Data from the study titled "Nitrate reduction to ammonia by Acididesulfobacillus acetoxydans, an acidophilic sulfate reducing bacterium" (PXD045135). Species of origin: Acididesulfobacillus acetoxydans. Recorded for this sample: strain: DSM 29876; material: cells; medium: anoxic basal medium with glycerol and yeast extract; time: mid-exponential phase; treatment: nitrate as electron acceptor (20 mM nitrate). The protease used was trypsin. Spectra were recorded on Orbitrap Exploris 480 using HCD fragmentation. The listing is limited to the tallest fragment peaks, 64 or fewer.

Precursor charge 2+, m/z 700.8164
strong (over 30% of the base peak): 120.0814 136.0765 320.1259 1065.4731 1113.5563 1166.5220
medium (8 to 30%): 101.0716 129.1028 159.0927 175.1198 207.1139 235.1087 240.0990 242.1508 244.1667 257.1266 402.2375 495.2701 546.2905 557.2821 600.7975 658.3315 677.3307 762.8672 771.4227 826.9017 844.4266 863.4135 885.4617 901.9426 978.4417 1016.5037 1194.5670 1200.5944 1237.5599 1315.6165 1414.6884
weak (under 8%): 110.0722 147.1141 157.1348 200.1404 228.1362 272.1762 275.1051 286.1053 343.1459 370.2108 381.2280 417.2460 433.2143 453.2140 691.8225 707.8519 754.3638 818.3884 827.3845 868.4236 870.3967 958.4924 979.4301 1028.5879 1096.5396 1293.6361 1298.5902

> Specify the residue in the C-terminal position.
R, that is, arginine.

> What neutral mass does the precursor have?
1399.618 Da [(m/z − 1.00728) × 2].

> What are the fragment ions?
175.12 -> y1, 417.25 -> y3, 546.29 -> y4, 677.33 -> y5, 863.41 -> y6, 978.44 -> y7, 1065.47 -> y8, 1166.52 -> y9, 1237.56 -> y10, 235.11 -> b2, 207.11 -> a2, 136.08 -> Y immonium, 159.09 -> W immonium

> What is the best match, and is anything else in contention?
YATSDWMELER (near certain, 99%)
Probably mixed in: DGFIQQVDSPMNLYNHPK, charge 3, m/z 701.68; its peaks: 147.11 -> y1, 244.17 -> y2, 320.13 -> b3, 381.23 -> y3, 495.27 -> y4, 658.33 -> y5, 771.42 -> y6, 885.46 -> y7, 1016.50 -> y8, 1113.56 -> y9, 1200.59 -> y10, 1315.62 -> y11, 1414.69 -> y12